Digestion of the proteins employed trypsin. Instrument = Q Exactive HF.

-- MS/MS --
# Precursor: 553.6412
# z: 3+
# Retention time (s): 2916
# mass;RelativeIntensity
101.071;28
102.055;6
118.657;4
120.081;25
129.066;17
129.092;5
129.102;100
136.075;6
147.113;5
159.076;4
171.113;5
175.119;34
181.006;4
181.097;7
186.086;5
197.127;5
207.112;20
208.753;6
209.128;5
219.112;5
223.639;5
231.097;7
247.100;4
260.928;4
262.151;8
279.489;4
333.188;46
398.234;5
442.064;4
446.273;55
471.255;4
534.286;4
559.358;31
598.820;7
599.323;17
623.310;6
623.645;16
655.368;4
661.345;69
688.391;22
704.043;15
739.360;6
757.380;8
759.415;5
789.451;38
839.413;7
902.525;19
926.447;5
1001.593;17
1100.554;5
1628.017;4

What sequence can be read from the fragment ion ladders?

A precursor at m/z 553.6412 with charge 3+ means a neutral mass of 1657.902 Da.

The y ladder begins at 19.018 (water plus a proton) and is read from the C-terminus:
y1 175.119: +156.101 = R
y2 262.151: +87.032 = S
y3 333.188: +71.037 = A
y4 446.273: +113.085 = L/I
y5 559.358: +113.085 = L/I
y6 688.391: +129.033 = E
y7 789.451: +101.060 = T
y8 902.525: +113.074 = L/I
y9 1001.593: +99.068 = V
End of the y ladder to MH+: 657.32 = a gap (residues unknown)

The b-ion series, read from the N-terminus, with a start of 1.007 (one proton):
b(n) 129.066: +128.059 = a gap (could be Q, or A + G, in either order)
b(n) 186.086: +57.020 = G
b(n) 757.380: +571.294 = a gap (residues unknown)
b(n) 1100.554: +343.174 = a gap (residues unknown)

b 186.086 plus y 1001.593 differs from the neutral mass plus two protons by 472.24 = a gap (residues unknown)

Putting the steps together: {128.059}G{472.24}VLTELLASR. This is not a full sequence. Read L as L or I.

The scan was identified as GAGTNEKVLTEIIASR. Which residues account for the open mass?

The gap of 128.059 is GA, calculated 128.059.
The gap of 472.24 is TNEK, calculated 472.228.
Whole peptide: calculated 1657.900 Da, measured 1657.902.

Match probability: 99%
Annotated peaks: 175.119 y1, 262.151 y2, 333.188 y3, 446.273 y4, 223.639 y4^2, 559.358 y5, 688.391 y6, 789.451 y7, 902.525 y8, 1001.593 y9, 129.066 b2, 186.086 b3, 757.380 b8, 1100.554 b11, 739.360 b8-H2O, 598.820 b12-NH3^2, 101.071 a2, 159.076 int GT, 231.097 int TE, 471.255 int NEKV, 102.055 immonium E